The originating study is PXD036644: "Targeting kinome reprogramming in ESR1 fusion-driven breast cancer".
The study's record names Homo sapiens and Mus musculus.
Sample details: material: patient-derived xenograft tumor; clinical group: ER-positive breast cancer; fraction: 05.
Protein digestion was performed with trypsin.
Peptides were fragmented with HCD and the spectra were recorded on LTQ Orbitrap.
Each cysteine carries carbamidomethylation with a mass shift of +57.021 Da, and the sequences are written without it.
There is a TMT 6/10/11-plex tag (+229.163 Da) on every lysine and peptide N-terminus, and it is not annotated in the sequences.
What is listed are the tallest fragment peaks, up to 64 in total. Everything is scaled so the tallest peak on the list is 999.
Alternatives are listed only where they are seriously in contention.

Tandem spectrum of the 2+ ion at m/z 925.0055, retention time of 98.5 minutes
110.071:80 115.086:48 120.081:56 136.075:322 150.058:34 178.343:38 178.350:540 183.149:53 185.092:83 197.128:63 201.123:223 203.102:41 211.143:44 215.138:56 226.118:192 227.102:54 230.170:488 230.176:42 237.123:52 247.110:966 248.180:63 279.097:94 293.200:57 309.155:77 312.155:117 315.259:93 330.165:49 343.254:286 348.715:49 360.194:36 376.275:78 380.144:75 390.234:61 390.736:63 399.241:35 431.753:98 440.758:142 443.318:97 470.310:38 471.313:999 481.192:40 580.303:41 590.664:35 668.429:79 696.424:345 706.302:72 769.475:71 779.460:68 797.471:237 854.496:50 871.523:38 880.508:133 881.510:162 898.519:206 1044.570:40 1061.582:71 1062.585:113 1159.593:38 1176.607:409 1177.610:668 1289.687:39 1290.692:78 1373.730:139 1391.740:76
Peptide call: LQPQTTYDITVLPM 99%
Modifications: only the fixed ones; Elemental formula: C81[13C]4H138N17[15N]O25S; Share of listed intensity explained: 66%; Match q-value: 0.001
Fragment ions:
110.071 80 unassigned
115.086 48 unassigned
120.081 56 unassigned
136.075 322 Y immonium
150.058 34 y1
178.343 38 unassigned
178.350 540 unassigned
183.149 53 int(LP-CO)
185.092 83 int(TT-H2O)
197.128 63 int(IT-H2O)
201.123 223 int(TV)
203.102 41 int(TT)
211.143 44 int(LP)
215.138 56 int(IT)
226.118 192 int(QP)
227.102 54 unassigned
230.170 488 intact tag
230.176 42 unassigned
237.123 52 unassigned
247.110 966 y2
248.180 63 unassigned
279.097 94 int(YD)
293.200 57 unassigned
309.155 77 unassigned
312.155 117 int(DIT-H2O)
315.259 93 a1
330.165 49 int(DIT)
343.254 286 b1
348.715 49 unassigned
360.194 36 y3
376.275 78 unassigned
380.144 75 int(TYD)
390.234 61 unassigned
390.736 63 unassigned
399.241 35 unassigned
431.753 98 unassigned
440.758 142 unassigned
443.318 97 a2
470.310 38 unassigned
471.313 999 b2
481.192 40 int(TTYD)
580.303 41 unassigned
590.664 35 unassigned
668.429 79 a4
696.424 345 b4
706.302 72 int(PQTTYD)
769.475 71 a5
779.460 68 b5-H2O
797.471 237 b5
854.496 50 unassigned
871.523 38 unassigned
880.508 133 b6-H2O
881.510 162 unassigned
898.519 206 b6
1044.570 40 unassigned
1061.582 71 b7
1062.585 113 unassigned
1159.593 38 unassigned
1176.607 409 b8
1177.610 668 unassigned
1289.687 39 b9
1290.692 78 unassigned
1373.730 139 unassigned
1391.740 76 unassigned